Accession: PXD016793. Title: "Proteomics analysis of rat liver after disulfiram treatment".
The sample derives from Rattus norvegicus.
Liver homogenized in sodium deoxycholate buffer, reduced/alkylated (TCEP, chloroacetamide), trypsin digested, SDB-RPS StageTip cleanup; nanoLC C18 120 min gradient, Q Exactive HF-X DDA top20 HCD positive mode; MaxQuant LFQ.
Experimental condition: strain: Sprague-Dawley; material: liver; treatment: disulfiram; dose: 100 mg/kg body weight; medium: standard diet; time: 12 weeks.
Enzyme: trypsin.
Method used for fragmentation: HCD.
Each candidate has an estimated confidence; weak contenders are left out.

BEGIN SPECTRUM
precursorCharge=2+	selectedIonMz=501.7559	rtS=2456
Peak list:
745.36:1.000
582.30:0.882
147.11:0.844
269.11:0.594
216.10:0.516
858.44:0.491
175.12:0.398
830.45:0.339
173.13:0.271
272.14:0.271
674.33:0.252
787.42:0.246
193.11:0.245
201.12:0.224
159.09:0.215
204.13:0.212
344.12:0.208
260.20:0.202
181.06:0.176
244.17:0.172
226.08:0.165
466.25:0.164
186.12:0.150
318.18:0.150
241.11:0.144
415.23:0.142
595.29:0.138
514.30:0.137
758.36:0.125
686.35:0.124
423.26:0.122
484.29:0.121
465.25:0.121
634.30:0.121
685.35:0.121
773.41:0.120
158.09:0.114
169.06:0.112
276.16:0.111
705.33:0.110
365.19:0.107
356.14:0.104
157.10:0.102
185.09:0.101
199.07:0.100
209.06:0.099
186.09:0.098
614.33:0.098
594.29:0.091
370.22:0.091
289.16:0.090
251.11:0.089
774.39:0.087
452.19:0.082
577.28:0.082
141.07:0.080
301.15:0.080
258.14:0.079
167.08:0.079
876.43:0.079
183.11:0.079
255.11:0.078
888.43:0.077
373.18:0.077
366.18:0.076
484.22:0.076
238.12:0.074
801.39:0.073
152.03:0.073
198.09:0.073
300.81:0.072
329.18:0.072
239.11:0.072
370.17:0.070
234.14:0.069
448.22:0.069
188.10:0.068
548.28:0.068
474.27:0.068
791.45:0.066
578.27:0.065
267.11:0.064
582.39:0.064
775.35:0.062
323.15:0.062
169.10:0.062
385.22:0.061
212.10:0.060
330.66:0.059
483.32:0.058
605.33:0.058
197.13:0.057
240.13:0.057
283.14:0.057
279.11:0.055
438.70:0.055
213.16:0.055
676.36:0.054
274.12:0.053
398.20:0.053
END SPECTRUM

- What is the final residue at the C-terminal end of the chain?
  K, that is, lysine.

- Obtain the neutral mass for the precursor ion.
  With 1.00728 as the proton mass, (m/z − 1.00728) × 2 = 1001.497 Da.

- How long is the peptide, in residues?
  The peptide has 9 residues.

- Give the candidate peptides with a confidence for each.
  SQLC[Carbamidomethyl]VGNPK
Estimated confidence: confident, 99%

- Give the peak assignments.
  y1 147.11; y2 244.17; y4 415.23; y5 514.30; y6 674.33; y7 787.42; b2 216.10; b3 329.18; y4-NH3 398.20; b2-H2O 198.09; b2-NH3 199.07; a2 188.10

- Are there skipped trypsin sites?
  No.

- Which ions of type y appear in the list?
  y1, y2, y4, y5, y6 and y7.

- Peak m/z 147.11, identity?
  The peak at m/z 147.11 is assigned to y1, which represents the last residue (K), charge 1+.

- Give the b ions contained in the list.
  b2 and b3.